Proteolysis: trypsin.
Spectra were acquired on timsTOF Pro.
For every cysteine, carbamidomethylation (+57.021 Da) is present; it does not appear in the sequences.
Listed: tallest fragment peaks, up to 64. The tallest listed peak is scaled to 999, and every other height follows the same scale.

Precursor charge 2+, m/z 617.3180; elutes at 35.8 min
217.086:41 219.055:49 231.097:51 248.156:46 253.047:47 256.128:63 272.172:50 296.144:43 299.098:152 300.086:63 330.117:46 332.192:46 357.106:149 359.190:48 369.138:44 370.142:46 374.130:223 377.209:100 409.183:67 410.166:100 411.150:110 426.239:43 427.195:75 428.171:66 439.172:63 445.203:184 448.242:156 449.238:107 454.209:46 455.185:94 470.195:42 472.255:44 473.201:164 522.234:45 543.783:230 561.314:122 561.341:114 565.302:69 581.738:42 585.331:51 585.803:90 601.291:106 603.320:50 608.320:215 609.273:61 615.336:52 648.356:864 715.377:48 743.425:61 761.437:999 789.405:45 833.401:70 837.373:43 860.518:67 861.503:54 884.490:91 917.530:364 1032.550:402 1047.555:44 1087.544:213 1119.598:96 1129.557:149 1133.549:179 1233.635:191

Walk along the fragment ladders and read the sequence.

The precursor m/z of 617.3180 at charge 2+ translates to a neutral mass of 1232.621 Da.

Here is the y series, read from the C-terminus and starting from water plus a proton (19.018):
y2 248.156: +229.138 = a gap that may be K + T (this step gives no order)
y3 377.209: +129.053 = E
y4 448.242: +71.033 = A
y5 561.314: +113.072 = L/I
y6 648.356: +87.042 = S
y7 761.437: +113.081 = L/I
y8 860.518: +99.081 = V
y9 917.530: +57.012 = G
y10 1032.550: +115.020 = D
y11 1119.598: +87.048 = S
What is left from the last y ion to MH+: 114.03 = N

b ions: N-terminus first, starting mass one proton (1.007):
b 374.130: +373.123 = a gap of unknown composition
b 473.201: +99.071 = V
b 1087.544: +614.343 = a gap of unknown composition
The whole peptide (MH+ - H2O) lies 128.07 above the last b ion, matching K

Joining the ladders at b 1087.544 and y 248.156: 101.06 = T

The match is the peptide NSDGVISLAETK. Its calculated mass is 1232.625 Da. Telling L from I takes more than these masses.

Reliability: 99%
Identified fragments: 231.097 (int(ET)), 248.156 (y2), 299.098 (b3-H2O), 300.086 (b3-NH3), 357.106 (b4-NH3), 359.190 (y3-H2O), 374.130 (b4), 377.209 (y3), 445.203 (a5), 448.242 (y4), 455.185 (b5-H2O), 473.201 (b5), 561.314 (y5), 608.320 (prec-H2O 2+), 648.356 (y6), 743.425 (y7-H2O), 761.437 (y7), 860.518 (y8), 917.530 (y9), 1032.550 (y10), 1087.544 (b11), 1119.598 (y11), 1233.635 (prec)